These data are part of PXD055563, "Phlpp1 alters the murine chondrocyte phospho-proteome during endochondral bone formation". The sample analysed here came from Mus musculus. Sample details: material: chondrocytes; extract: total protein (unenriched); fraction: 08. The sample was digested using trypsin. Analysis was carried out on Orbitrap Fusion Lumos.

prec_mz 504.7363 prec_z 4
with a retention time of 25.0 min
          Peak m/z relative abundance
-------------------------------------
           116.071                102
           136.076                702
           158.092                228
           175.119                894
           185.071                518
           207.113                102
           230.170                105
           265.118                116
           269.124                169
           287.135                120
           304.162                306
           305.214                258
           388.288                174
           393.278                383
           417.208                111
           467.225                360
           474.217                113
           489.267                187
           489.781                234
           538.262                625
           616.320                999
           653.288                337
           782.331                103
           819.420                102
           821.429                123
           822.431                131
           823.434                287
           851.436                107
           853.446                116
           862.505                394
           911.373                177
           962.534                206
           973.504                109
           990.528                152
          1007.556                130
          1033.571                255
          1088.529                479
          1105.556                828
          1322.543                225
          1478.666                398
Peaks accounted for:
- imm(Y), 136.076
- y1-NH3, 158.092
- y1, 175.119
- y2-NH3, 287.135
- y2, 304.162
- tag ion, 305.214
- y3, 467.225
- y4, 538.262
- y5, 653.288
- y6, 782.331
- y7, 911.373
- a5, 962.534
- b5-NH3, 973.504
- b5, 990.528
- b6-NH3, 1088.529
- b6, 1105.556
- b9, 1478.666
Ranking:
1) [+304.2071]-RDREEDEEDAYER	confident
Mods: a TMTpro tag on the N-terminus
Calculated monoisotopic mass: 2014.9153 Da
From protein: RNA-binding protein 25 (Rbm25, B2RY56)
Position in protein: 426-438
Taxon: Mus musculus
Neutral mass: 2014.916 Da
Order not shown by the fragments: R1-E5